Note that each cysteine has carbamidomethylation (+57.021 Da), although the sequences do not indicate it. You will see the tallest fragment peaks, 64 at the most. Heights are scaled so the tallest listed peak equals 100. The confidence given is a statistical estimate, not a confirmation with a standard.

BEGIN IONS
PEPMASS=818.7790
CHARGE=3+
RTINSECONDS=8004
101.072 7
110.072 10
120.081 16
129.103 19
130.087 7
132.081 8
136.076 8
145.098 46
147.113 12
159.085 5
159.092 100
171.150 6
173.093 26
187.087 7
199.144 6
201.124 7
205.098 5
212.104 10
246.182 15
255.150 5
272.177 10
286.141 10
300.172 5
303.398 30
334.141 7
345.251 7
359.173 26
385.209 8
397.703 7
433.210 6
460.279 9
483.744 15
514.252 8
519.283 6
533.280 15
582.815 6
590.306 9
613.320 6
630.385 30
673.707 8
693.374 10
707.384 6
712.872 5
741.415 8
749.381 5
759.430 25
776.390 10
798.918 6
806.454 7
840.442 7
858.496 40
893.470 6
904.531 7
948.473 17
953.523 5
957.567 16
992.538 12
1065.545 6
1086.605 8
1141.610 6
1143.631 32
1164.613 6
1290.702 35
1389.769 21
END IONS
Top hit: TAWLDNKHVVFGEVVEGLDVVK, very strong
Modified residues: none | Calculated mass: 2453.2955 Da | Backbone bonds with an ion: 15 of 21 | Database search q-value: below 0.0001 | Precursor neutral mass: 2453.315 Da | Residues the ladder does not order: T1-A2, L4-H8, G17-L18
Fragment matches: y1 at 147.113, y2 at 246.182, y3 at 345.251, y4 at 460.279, y6 at 630.385, y7 at 759.430, y8 at 858.496, y9 at 957.567, y10 at 1086.605, y11 at 1143.631, y12 at 1290.702, y13 at 1389.769, y20(2+) at 1141.610, b2 at 173.093, b3 at 359.173, b8(2+) at 483.744, b9 at 1065.545, b9(2+) at 533.280, b10 at 1164.613, b10(2+) at 582.815, b13(2+) at 749.381, b14(2+) at 798.918, y1-18 at 129.103, y1-17 at 130.087, y7-18 at 741.415, b8-18 at 948.473, a2 at 145.098, VV-28 internal at 171.150, VV internal at 199.144, FG internal at 205.098, WL-28 internal at 272.177, GEV internal at 286.141, WL internal at 300.172, FGE internal at 334.141, GEVV internal at 385.209, VFGE internal at 433.210, immonium H at 110.072, immonium F at 120.081, immonium W at 159.092

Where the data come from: Organism of origin: Drosophila melanogaster. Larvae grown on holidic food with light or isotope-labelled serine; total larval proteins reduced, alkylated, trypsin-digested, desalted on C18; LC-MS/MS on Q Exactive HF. The proteins underwent trypsin digestion. Note that fragmentation was by HCD.